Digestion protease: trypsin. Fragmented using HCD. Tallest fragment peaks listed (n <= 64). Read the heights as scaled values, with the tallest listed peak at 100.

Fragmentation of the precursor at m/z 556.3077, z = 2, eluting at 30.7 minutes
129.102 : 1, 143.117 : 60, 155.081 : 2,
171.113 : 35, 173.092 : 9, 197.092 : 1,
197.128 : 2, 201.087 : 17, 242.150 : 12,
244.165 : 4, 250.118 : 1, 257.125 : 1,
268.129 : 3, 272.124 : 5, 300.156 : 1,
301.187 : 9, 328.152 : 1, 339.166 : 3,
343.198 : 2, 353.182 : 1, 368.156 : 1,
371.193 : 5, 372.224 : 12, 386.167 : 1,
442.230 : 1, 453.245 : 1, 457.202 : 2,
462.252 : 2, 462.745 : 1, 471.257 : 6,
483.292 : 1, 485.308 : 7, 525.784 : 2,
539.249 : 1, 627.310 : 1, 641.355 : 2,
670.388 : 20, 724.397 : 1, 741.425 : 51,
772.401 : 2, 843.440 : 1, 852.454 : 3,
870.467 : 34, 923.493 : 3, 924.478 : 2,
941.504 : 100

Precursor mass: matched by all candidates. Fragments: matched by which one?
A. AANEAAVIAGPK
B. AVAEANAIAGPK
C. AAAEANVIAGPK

B; AVAEANAIAGPK.

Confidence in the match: 99%
Fragment assignments: y1-H2O (129.102) | a2 (143.117) | int. GP (155.081) | b2 (171.113) | int. AE-CO (173.092) | int. AE (201.087) | b3 (242.150) | y2 (244.165) | int. ANA (257.125) | int. AEA (272.124) | int. VAE (300.156) | y3 (301.187) | a4 (343.198) | b4-H2O (353.182) | b4 (371.193) | y4 (372.224) | int. AEAN (386.167) | b5 (442.230) | y10-H2O++ (462.252) | y10-NH3++ (462.745) | y10++ (471.257) | y5 (485.308) | b6-NH3 (539.249) | b7 (627.310) | y7 (670.388) | y8-NH3 (724.397) | y8 (741.425) | y9-H2O (852.454) | y9 (870.467) | y10-H2O (923.493) | y10-NH3 (924.478) | y10 (941.504)